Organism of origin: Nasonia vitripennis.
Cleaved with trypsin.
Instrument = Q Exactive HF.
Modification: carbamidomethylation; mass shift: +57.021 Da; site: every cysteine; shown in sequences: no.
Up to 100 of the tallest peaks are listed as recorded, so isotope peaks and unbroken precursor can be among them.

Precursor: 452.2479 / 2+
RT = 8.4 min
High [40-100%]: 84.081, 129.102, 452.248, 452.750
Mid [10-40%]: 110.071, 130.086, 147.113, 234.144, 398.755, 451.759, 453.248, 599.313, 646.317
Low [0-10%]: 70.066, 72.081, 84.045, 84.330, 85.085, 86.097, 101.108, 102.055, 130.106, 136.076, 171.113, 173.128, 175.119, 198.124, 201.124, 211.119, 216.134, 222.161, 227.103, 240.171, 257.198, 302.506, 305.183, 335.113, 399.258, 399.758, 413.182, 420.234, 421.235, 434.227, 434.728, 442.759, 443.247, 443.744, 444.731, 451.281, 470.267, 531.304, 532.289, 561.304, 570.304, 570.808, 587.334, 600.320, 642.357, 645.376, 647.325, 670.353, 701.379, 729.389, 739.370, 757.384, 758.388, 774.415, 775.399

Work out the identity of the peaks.
452.248 [parent 2+], 129.102 [y1-H2O], 452.750 [parent 2+ iso1], 84.081 [imm K-NH3], 147.113 [y1], 130.086 [y1-NH3], 234.144 [y2], 453.248 [parent 2+ iso2], 599.313 [b5], 86.097 [imm L/I], 216.134 [y2-H2O], 670.353 [b6], 443.247 [parent-H2O 2+], 101.108 [imm K], 305.183 [y3], 757.384 [b7], 130.106 [y1-H2O iso1], 642.357 [a6], 443.744 [parent-H2O 2+ iso1], 85.085 [imm K-NH3 iso1], 211.119 [b2-NH3], 739.370 [b7-H2O], 600.320 [b5 iso1], 729.389 [a7], 434.227 [y4], 84.045 [imm E-H2O], 758.388 [b7 iso1], 102.055 [imm E], 470.267 [b4]

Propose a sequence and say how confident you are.
ARLEEASK (near certain)

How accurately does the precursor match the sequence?
Theoretical m/z = 452.2483, thus error = -1.0 ppm.

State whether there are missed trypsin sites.
1, after R2.